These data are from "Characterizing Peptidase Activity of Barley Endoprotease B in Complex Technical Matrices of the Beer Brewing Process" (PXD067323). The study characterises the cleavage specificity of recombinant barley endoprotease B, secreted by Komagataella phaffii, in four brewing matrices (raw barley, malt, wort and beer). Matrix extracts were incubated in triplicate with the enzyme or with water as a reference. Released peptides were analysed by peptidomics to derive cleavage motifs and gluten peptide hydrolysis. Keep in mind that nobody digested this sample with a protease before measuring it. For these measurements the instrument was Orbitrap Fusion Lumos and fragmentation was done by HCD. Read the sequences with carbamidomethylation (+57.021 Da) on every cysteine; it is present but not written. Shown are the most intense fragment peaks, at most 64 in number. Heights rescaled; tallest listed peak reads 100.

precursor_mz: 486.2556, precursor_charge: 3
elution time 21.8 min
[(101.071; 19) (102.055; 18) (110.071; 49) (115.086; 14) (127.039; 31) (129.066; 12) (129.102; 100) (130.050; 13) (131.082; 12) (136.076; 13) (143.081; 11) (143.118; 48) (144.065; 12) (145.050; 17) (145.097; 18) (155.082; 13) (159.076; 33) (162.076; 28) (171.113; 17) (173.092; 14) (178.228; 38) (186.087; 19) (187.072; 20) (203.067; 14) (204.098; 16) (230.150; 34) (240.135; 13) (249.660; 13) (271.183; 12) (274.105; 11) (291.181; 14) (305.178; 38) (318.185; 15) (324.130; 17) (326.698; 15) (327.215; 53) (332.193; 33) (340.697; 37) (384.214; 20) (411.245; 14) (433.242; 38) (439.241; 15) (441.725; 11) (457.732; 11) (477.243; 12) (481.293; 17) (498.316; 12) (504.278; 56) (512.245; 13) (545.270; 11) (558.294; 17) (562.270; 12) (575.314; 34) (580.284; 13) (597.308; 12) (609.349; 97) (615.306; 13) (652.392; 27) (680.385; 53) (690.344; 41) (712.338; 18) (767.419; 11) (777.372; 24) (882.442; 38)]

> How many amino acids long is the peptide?
It has 15 residues.

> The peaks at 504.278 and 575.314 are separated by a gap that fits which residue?
The observed gap, 71.036, agrees with the residue mass of alanine (A), 71.037.

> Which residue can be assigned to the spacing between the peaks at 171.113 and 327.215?
That is a gap of 156.102, so it matches arginine (R) (residue mass 156.101).

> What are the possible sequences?
AVRPGQASDAATKQG
Conf.: 0.99

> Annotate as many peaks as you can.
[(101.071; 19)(Q immonium) (102.055; 18)(?) (110.071; 49)(?) (115.086; 14)(internal AA-CO) (127.039; 31)(?) (129.066; 12)(?) (129.102; 100)(?) (130.050; 13)(?) (131.082; 12)(internal AS-CO) (136.076; 13)(?) (143.081; 11)(internal AA) (143.118; 48)(a2) (144.065; 12)(?) (145.050; 17)(?) (145.097; 18)(internal AT-CO) (155.082; 13)(internal PG) (159.076; 33)(internal AS) (162.076; 28)(?) (171.113; 17)(b2) (173.092; 14)(internal AT) (178.228; 38)(?) (186.087; 19)(y2-H2O) (187.072; 20)(y2-NH3) (203.067; 14)(internal SD) (204.098; 16)(y2) (230.150; 34)(internal TK) (240.135; 13)(?) (249.660; 13)(?) (271.183; 12)(?) (274.105; 11)(internal ASD) (291.181; 14)(?) (305.178; 38)(b6^2) (318.185; 15)(?) (324.130; 17)(?) (326.698; 15)(?) (327.215; 53)(b3) (332.193; 33)(y3) (340.697; 37)(b7^2) (384.214; 20)(b8^2) (411.245; 14)(?) (433.242; 38)(y4) (439.241; 15)(internal RPGQ) (441.725; 11)(b9^2) (457.732; 11)(?) (477.243; 12)(b10^2) (481.293; 17)(b5) (498.316; 12)(?) (504.278; 56)(y5) (512.245; 13)(?) (545.270; 11)(?) (558.294; 17)(y6-NH3) (562.270; 12)(?) (575.314; 34)(y6) (580.284; 13)(?) (597.308; 12)(?) (609.349; 97)(b6) (615.306; 13)(?) (652.392; 27)(a7) (680.385; 53)(b7) (690.344; 41)(y7) (712.338; 18)(?) (767.419; 11)(b8) (777.372; 24)(y8) (882.442; 38)(b9)]

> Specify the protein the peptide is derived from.
Predicted protein (LOC123411107, F2DNE8, Hordeum vulgare), residues 85 to 99 (not unique: other genes encoding it, 1).

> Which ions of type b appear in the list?
b2, b3, b5, b6, b7, b8, b9 and b10.

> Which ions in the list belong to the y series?
y2, y3, y4, y5, y6, y7 and y8.

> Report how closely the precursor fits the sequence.
Using the theoretical m/z of 486.2549, one obtains an error of +1.3 ppm.